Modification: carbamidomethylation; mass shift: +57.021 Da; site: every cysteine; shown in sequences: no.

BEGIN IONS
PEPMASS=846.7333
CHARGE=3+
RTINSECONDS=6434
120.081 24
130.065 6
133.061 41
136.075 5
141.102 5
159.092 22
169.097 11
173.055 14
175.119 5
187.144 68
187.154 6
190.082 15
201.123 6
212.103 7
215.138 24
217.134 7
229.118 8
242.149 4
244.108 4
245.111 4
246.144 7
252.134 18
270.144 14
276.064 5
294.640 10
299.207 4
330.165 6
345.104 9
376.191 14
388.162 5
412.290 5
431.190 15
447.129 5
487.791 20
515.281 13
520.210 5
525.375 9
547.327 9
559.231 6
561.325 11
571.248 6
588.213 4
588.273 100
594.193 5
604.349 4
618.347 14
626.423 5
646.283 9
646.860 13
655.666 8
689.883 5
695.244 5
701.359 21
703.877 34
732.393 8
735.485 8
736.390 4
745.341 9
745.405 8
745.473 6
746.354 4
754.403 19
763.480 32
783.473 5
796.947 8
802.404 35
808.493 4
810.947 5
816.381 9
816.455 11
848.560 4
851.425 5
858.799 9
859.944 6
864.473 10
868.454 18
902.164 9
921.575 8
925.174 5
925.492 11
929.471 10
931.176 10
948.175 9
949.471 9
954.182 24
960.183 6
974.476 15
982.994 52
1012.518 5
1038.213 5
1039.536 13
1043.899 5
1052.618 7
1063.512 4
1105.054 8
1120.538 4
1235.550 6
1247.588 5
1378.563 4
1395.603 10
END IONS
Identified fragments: 175.119 is y1+; 376.191 is y3+; 588.273 is y5+; 294.640 is y5++; 701.359 is y6+; 802.404 is y7+; 949.471 is y8+; 1063.512 is y9+; 1120.538 is y10+; 1235.550 is y11+; 1395.603 is y12+; 215.138 is b2+; 571.248 is y5-NH3+; 1378.563 is y12-NH3+; 1012.518 is b10-H2O+; 187.144 is a2+; 431.190 is internal PFGE; 447.129 is internal CDGN; 646.283 is internal PFGESQ; 120.081 is imm. F
Match: TLPFGESQVAICDGNFTIPDNSR (almost certain)
Modifications: only the fixed ones | Mass error: -3.0 ppm | Bonds covered: 11 of 22 | Measured neutral mass: 2537.178 Da | Termini: one end was not made by the enzyme

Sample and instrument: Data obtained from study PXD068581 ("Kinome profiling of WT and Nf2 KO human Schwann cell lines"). Sample from Homo sapiens. enzyme=trypsin. Instrument used: Q Exactive HF. Fragmentation used: HCD.